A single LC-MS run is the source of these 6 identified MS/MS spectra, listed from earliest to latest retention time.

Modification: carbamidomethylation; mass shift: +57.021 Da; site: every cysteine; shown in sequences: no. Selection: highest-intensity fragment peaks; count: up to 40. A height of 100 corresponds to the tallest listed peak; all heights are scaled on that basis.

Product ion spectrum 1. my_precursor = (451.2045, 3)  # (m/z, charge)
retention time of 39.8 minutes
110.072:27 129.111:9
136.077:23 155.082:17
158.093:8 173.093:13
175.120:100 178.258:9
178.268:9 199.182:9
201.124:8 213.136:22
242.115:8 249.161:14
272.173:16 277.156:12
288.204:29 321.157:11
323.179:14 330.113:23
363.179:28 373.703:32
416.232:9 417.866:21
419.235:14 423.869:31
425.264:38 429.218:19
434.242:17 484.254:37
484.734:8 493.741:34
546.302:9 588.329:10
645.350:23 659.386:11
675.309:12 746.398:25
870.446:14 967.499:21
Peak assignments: 175.120 [y1 +R]; 288.204 [y2 +L]; 425.264 [y3 +H]; 213.136 [y3^2]; 588.329 [y4 +Y]; 645.350 [y5 +G]; 323.179 [y5^2]; 746.398 [y6 +T]; 373.703 [y6^2]; 158.093 [y1-NH3]; 429.218 [y7-H2O^2]; 493.741 [y8-H2O^2]; 330.113 [b3-H2O]; 173.093 [a2]; 110.072 [immonium H]; 136.077 [immonium Y]
ID: EAM[Oxidation]EETGYHLR (firm, 99%)

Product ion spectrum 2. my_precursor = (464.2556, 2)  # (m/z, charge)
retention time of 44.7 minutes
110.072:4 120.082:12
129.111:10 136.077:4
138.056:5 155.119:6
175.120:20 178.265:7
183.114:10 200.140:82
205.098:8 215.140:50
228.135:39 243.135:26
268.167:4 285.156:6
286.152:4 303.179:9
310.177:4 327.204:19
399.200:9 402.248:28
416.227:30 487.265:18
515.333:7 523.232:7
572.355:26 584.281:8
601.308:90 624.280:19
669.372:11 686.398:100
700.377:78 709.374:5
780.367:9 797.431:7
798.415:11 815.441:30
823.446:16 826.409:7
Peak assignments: 175.120 [y1 +R]; 416.227 [y4 +PSG]; 487.265 [y5 +A]; 601.308 [y6 +N]; 700.377 [y7 +V]; 228.135 [b2 +NL]; 327.204 [b3 +V]; 399.200 [y4-NH3]; 584.281 [y6-NH3]; 310.177 [b3-NH3]; 200.140 [a2]; 285.156 [internal VNA]
ID: NLVNAPSGR (firm, 99%)
Looks chimeric with: LENGIVQR, 2+, precursor 464.77. Ions: 243.135 [b2]; 303.179 [y2]; 402.248 [y3]; 515.333 [y4]; 572.355 [y5]; 686.398 [y6]; 815.441 [y7]

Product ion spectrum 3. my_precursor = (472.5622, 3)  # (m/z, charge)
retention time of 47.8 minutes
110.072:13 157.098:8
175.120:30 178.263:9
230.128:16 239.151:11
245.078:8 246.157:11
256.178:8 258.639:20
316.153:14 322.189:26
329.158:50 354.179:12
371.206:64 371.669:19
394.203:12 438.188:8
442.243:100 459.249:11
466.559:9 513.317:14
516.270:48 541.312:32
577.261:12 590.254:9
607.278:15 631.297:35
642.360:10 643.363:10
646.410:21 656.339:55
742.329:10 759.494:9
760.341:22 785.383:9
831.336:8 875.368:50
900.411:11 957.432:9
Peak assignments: 175.120 [y1 +R]; 322.189 [y2 +F]; 459.249 [y3 +H]; 230.128 [y3^2]; 516.270 [y4 +G]; 258.639 [y4^2]; 631.297 [y5 +D]; 316.153 [y5^2]; 760.341 [y6 +E]; 875.368 [y7 +D]; 438.188 [y7^2]; 329.158 [b3 +RGD]; 442.243 [b4 +L]; 541.312 [b5 +V]; 656.339 [b6 +D]; 785.383 [b7 +E]; 900.411 [b8 +D]; 957.432 [b9 +G]; 742.329 [y6-H2O]; 371.669 [y6-H2O^2]; 513.317 [a5]; 466.559 [precursor-H2O^3]; 245.078 [internal DE]; 110.072 [immonium H]
ID: RGDLVDEDGHFR (firm, 99%)

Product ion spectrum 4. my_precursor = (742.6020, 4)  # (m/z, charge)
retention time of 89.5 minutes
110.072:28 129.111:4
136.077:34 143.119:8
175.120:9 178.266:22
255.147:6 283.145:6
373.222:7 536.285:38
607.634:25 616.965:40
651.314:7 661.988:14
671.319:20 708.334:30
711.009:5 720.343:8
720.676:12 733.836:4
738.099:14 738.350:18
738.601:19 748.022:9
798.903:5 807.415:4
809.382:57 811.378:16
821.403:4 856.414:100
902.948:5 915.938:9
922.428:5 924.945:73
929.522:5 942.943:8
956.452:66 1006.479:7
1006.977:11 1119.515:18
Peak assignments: 175.120 [y1 +R]; 373.222 [y3 +PT]; 536.285 [y4 +Y]; 651.314 [y5 +D]; 708.334 [y6 +G]; 809.382 [y7 +T]; 956.452 [y8 +F]; 1119.515 [y9 +Y]; 798.903 [b15^2]; 856.414 [b16^2 +D]; 924.945 [b17^2 +H]; 616.965 [b17^3]; 1006.479 [b18^2 +Y]; 671.319 [b18^3]; 720.343 [b19^3 +F]; 811.378 [b22^3 +TGD]; 915.938 [b17-H2O^2]; 143.119 [a2]; 738.099 [precursor-H2O^4]; 738.350 [precursor-NH3^4]; 110.072 [immonium H]; 136.077 [immonium Y]; 720.676 [b19^3 13C]; 738.601 [precursor-NH3^4 13C]; 1006.977 [b18^2 13C]
ID: AVGGEDRNPARPQFTDHYFTGDYPTR (good, 90%)

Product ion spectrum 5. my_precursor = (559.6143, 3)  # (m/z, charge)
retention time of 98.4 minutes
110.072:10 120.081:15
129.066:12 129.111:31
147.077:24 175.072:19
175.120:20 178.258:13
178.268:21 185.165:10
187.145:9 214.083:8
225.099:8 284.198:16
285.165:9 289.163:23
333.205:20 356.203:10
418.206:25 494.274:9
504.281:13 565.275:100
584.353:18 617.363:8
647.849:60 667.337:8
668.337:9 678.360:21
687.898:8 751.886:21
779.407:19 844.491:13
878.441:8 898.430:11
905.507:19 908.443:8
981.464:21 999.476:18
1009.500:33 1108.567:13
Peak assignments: 175.120 [y1 +R]; 289.163 [y2 +N]; 418.206 [y3 +E]; 565.275 [y4 +F]; 678.360 [y5 +I]; 779.407 [y6 +T]; 908.443 [y7 +E]; 1009.500 [y8 +T]; 1108.567 [y9 +V]; 751.886 [y13^2]; 175.072 [b2 +SS]; 668.337 [b7]; 898.430 [b9 +TE]; 999.476 [b10 +T]; 214.083 [b3-H2O]; 981.464 [b10-H2O]; 147.077 [a2]; 225.099 [internal SH]; 110.072 [immonium H]; 120.081 [immonium F]
ID: SSGISHVTETIFENR (firm, 99%)

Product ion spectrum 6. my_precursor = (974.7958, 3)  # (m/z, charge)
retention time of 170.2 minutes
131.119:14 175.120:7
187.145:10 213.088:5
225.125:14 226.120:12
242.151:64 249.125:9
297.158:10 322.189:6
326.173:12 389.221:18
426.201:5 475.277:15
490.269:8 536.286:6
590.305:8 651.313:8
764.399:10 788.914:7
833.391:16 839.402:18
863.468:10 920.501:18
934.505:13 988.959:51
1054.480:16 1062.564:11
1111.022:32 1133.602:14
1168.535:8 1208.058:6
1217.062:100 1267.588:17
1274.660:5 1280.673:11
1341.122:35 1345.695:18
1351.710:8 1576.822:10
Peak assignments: 175.120 [y1 +R]; 475.277 [y4 +SGR]; 590.305 [y5 +D]; 833.391 [y7 +QD]; 839.402 [y15^2]; 988.959 [y18^2 +PSD]; 1054.480 [y19^2 +M]; 1111.022 [y20^2 +L]; 1168.535 [y21^2 +D]; 1217.062 [y22^2 +P]; 1267.588 [y23^2 +T]; 1341.122 [y24^2 +F]; 242.151 [b2 +IQ]; 389.221 [b3 +F]; 490.269 [b4 +T]; 1208.058 [y22-H2O^2]; 225.125 [b2-NH3]; 213.088 [internal PD]; 249.125 [internal FT]; 326.173 [internal PDL]
ID: IQFTPDLMPSDILGSEVMDQDDSGRR (good, 90%)

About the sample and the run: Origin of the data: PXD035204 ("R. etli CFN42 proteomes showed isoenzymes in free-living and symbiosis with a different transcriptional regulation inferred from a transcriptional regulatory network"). Sample species: Rhizobium etli CFN 42. Peptides were generated by digestion with trypsin. The fragmentation method was HCD, and the measurements were made on LTQ.